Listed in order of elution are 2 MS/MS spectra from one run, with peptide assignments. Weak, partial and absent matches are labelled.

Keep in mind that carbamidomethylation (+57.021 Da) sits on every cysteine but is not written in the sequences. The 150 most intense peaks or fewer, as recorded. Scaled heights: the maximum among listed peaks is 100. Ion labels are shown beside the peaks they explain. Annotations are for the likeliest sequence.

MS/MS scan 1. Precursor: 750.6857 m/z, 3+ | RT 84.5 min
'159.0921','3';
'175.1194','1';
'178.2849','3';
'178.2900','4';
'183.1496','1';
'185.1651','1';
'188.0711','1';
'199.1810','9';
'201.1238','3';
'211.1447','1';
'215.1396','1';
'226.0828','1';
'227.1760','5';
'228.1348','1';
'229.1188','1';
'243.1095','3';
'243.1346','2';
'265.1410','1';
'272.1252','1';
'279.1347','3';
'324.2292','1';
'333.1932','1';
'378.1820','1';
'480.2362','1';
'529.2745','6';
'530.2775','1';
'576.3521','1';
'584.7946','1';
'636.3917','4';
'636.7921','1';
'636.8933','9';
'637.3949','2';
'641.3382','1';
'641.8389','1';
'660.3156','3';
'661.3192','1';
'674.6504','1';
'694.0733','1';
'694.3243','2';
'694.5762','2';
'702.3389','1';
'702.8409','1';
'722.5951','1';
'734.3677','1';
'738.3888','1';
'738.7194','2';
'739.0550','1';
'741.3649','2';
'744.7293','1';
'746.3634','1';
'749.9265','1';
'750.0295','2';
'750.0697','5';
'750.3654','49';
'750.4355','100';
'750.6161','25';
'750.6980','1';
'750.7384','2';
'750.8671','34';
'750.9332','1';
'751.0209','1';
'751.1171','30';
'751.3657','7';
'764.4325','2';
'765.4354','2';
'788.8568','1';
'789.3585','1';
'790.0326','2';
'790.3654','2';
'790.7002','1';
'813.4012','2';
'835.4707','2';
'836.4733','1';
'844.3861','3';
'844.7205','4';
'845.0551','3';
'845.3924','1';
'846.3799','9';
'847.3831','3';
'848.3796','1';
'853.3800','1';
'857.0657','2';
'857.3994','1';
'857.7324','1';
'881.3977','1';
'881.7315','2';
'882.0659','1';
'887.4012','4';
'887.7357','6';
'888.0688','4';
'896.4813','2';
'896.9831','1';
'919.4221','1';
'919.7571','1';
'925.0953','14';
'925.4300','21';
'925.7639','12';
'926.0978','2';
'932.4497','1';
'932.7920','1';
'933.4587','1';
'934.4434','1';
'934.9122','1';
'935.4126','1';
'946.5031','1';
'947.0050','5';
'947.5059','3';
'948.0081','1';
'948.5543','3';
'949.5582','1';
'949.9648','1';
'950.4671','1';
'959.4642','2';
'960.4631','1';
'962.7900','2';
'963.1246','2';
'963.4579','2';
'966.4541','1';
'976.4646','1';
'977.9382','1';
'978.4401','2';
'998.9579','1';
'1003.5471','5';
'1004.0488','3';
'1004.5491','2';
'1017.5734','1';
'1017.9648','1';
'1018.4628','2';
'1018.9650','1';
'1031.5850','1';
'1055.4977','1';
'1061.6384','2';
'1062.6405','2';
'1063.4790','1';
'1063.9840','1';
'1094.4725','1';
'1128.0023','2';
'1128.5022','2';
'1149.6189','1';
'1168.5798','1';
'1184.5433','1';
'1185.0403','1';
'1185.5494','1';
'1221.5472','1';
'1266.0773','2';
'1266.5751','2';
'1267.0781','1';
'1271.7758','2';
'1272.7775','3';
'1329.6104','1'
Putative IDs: no peptide assigned

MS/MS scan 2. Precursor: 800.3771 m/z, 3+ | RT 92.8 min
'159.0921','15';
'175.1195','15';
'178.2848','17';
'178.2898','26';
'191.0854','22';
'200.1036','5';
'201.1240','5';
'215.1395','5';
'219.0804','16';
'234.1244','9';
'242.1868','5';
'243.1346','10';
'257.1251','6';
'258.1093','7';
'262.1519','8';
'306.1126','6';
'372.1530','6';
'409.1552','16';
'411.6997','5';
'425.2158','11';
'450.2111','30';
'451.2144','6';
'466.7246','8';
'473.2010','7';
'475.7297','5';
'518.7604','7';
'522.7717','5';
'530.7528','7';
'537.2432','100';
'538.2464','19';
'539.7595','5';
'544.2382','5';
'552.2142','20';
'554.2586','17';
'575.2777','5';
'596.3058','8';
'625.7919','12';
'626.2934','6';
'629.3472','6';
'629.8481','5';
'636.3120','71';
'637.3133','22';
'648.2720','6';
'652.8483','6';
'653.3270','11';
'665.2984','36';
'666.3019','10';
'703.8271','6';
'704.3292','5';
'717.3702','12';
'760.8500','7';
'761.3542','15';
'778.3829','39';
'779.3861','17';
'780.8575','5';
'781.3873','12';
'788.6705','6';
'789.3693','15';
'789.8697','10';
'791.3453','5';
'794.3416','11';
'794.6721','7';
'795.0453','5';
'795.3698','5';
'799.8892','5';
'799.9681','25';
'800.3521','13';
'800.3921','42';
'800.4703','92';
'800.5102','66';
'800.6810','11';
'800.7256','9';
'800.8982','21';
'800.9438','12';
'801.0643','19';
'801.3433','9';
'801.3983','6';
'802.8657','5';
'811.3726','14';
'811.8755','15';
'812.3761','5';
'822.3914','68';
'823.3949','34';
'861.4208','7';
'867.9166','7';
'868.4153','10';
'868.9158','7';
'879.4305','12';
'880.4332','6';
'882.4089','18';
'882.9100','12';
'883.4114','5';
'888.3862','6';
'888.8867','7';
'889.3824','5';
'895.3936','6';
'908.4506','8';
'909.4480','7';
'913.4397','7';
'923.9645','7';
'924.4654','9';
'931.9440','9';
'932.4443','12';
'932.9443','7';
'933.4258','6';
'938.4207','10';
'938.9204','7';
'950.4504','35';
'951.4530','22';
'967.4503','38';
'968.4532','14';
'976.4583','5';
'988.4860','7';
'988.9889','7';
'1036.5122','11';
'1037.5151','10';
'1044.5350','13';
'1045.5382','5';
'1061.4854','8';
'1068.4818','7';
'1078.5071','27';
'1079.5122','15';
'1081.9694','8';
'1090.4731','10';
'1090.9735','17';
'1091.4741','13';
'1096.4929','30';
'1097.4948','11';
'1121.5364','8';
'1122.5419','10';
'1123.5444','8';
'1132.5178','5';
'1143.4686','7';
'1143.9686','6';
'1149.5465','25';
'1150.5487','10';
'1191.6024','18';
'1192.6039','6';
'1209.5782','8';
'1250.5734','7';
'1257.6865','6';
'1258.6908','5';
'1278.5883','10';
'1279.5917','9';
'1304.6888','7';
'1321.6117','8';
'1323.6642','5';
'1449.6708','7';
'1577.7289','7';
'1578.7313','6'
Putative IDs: unassigned

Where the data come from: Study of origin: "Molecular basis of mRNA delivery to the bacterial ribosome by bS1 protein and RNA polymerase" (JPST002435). This sample is of Escherichia coli origin. Conditions of this sample: fraction: peptide SEC fraction 9. The proteins underwent trypsin digestion. For these measurements the instrument was Orbitrap Fusion Lumos and fragmentation was done by HCD.